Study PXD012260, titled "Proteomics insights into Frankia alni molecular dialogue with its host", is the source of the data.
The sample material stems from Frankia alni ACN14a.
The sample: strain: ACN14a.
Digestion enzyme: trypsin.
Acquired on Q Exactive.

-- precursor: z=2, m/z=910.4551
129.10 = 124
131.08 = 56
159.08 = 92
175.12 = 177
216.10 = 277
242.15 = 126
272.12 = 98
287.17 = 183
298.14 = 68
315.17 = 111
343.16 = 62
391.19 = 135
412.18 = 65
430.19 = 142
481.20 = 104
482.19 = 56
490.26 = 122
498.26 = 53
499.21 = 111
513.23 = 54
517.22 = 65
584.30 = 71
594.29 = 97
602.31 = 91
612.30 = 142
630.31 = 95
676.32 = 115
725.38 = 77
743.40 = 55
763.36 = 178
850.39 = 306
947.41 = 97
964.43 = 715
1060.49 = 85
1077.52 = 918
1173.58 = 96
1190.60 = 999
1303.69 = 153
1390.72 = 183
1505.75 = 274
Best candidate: SAGVDSIILNSSGEVSER
Assignment confidence: 99%
Other contenders: nothing close
Formula: C74H126N22O31 | Share of listed intensity explained: 89% | From protein: Branched-chain amino acid transport system substrate-binding protein (FRAAL3365, Q0RKE9) | Position in protein: 260-277 | Species: Frankia alni
Annotation: y11 (1190.60) | y10 (1077.52) | y9 (964.43) | y8 (850.39) | b3 (216.10) | y14 (1505.75) | a4 (287.17) | y13 (1390.72) | y7 (763.36) | y1 (175.12) | y12 (1303.69) | b5 (430.19) | b7-H2O (612.30) | y3 (391.19) | y4 (490.26) | y6 (676.32) | b4 (315.17) | b6-H2O (499.21) | internal GVD (272.12) | y9-NH3 (947.41) | y11-NH3 (1173.58) | b7 (630.31) | b2 (159.08) | a7 (602.31) | y10-NH3 (1060.49) | b8-H2O (725.38) | b5-H2O (412.18) | b6 (517.22) | internal AGVD (343.16) | a2 (131.08) | b8 (743.40)